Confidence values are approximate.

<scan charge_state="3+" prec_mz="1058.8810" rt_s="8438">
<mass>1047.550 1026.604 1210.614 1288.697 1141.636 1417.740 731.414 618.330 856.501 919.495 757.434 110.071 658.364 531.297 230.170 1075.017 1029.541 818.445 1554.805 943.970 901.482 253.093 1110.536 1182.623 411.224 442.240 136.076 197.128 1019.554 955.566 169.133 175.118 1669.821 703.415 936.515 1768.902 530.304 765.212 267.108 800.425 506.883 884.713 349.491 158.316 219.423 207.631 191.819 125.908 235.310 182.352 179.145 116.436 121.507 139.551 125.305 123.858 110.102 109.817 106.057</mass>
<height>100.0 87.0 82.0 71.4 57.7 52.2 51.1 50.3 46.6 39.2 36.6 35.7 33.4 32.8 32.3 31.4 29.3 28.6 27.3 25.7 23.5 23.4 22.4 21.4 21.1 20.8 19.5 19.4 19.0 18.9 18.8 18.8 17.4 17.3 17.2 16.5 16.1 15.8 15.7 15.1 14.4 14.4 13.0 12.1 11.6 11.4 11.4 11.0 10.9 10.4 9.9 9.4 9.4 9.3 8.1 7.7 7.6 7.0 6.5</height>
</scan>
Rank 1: [+229.1629]-VSDSISTQYPVVDHEFDAVVVGAGGAGLR 99%
Modified residues: a TMT 6/10/11-plex tag on the N-terminus; Mass error: +0.5 ppm; Intensity explained: 83%; Cleavages seen: 20 of 28; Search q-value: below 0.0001; From protein: Succinate dehydrogenase [ubiquinone] flavoprotein subunit, mitochondrial (SDHA, A0ABI7VTC6); Residues: 59-87; Protein's organism: Felis catus; Stretches of unproven order: V1-D3, P10-V11, G22-A23, G24-L28
What each peak is: b(8) (1047.550), y(12) (1026.604), b(9) (1210.614), y(14) (1288.697), y(13) (1141.636), y(15) (1417.740), b(5) (731.414), b(4) (618.330), y(10) (856.501), b(7) (919.495), y(9) (757.434), imm. H (110.071), y(8) (658.364), b(3) (531.297), cleaved tag (230.170), b(17)^2 (1075.017), b(8)-18 (1029.541), b(6) (818.445), y(16) (1554.805), b(15)^2 (943.970), b(7)-18 (901.482), int. DH (253.093), b(18)^2 (1110.536), a(9) (1182.623), int. PVVD (411.224), imm. Y (136.076), int. PV (197.128), a(8) (1019.554), y(11) (955.566), int. PV-28 (169.133), y(1) (175.118), y(17) (1669.821), a(5) (703.415), y(18) (1768.902), y(6) (530.304), int. HE (267.108)

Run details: Sample origin: Felis catus. Sample details: material: kidney medulla. Digest: trypsin. Mass spectrometer used: Orbitrap Fusion Lumos.